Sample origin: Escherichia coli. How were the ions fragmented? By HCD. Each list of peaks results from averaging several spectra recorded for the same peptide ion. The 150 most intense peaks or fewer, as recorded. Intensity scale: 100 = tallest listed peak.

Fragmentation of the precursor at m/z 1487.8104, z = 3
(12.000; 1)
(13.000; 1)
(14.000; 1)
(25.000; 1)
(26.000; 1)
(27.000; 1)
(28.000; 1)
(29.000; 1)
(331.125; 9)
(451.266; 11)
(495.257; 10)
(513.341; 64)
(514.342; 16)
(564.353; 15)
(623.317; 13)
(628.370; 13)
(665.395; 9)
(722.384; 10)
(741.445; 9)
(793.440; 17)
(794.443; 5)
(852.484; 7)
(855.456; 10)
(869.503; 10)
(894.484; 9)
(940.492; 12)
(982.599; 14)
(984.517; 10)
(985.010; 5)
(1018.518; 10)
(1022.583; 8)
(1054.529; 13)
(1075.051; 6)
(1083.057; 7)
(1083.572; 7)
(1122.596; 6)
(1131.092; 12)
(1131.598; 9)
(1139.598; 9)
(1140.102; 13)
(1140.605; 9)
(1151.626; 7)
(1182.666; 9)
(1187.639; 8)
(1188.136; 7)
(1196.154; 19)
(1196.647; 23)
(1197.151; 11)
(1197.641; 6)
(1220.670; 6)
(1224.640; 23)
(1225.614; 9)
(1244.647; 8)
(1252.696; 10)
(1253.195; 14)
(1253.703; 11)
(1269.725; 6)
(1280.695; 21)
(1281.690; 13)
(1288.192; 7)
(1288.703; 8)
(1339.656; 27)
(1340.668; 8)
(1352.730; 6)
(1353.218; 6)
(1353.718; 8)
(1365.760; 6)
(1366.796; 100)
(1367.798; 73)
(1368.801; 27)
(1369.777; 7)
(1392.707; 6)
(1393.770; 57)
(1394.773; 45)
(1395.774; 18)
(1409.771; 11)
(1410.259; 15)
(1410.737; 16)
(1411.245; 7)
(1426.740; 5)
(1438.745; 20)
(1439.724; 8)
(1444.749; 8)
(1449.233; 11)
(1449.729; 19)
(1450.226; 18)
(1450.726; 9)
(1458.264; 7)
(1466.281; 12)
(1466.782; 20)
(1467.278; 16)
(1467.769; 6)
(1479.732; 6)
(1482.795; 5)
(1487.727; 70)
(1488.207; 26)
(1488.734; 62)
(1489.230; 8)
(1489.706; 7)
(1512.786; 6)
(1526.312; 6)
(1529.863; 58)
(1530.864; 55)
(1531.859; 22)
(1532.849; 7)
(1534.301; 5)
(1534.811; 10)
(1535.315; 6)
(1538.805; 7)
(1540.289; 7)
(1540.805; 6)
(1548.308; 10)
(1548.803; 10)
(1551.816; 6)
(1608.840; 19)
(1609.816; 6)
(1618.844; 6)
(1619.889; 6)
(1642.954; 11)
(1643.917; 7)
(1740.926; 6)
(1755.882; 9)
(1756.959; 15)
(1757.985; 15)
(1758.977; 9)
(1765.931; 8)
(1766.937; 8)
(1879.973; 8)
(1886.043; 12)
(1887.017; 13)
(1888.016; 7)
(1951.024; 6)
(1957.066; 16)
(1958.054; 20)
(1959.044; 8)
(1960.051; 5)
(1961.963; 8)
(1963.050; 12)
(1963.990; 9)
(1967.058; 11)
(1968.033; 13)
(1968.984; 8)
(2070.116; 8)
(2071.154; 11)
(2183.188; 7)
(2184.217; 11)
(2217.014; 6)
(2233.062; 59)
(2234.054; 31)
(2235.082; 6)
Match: TLVHLTQTKEELPQFNSPTILLAEN[+0.9840]IYPSTVLQLDPAVVK
Confidence: 99%
PTMs: deamidation on N25
Molecular formula: C204H330N48O63
Calculated mass: 4460.4094 Da
Bonds covered: 29 of 39
Order not shown by the fragments: T1-H4, P13-Q14, P18-T19, T30-V31, P36-K40
Annotation: 513.341: y5; 628.370: y6 +D; 741.445: y7 +L; 869.503: y8 +Q; 982.599: y9 +L; 1182.666: y11 +TV; 1269.725: y12 +S; 1366.796: y13 +P; 1529.863: y14 +Y; 1642.954: y15 +I; 1757.985: y16 +N[+0.9840]; 1887.017: y17 +E; 2071.154: y19 +LA; 2184.217: y20 +L; 451.266: b4; 564.353: b5 +L; 665.395: b6 +T; 793.440: b7 +Q; 894.484: b8 +T; 1022.583: b9 +K; 1151.626: b10 +E; 1280.695: b11 +E; 1393.770: b12 +L; 1618.844: b14 +PQ; 1765.931: b15 +F; 1879.973: b16 +N; 940.492: b16^2; 1967.058: b17 +S; 1083.057: b19^2 +PT; 1139.598: b20^2 +I; 1196.154: b21^2 +L; 1252.696: b22^2 +L; 1288.192: b23^2 +A; 1352.730: b24^2 +E; 1548.308: b27^2 +N[+0.9840]IY; 852.484: y8-NH3; 1512.786: y14-NH3; 1740.926: y16-NH3; 1526.312: y28-NH3^2; 1131.092: b20-NH3^2; 1187.639: b21-NH3^2; 1458.264: b26-NH3^2; 1365.760: a12; 514.342: y5+i; 794.443: b7+i; 1083.572: b19^2+i; 1131.598: b20-NH3^2+i; 1140.102: b20^2+i; 1140.605: b20^2+2i; 1188.136: b21-NH3^2+i; 1196.647: b21^2+i; 1197.151: b21^2+2i; 1197.641: b21^2+3i; 1253.195: b22^2+i; 1253.703: b22^2+2i; 1281.690: b11+i; 1288.703: b23^2+i; 1353.218: b24^2+i; 1353.718: b24^2+2i; 1367.798: y13+i; 1368.801: y13+2i; 1394.773: b12+i; 1395.774: b12+2i; 1530.864: y14+i; 1531.859: y14+2i; 1532.849: y14+3i; 1548.803: b27^2+i; 1758.977: y16+i; 1766.937: b15+i; 1888.016: y17+i; 1968.033: b17+i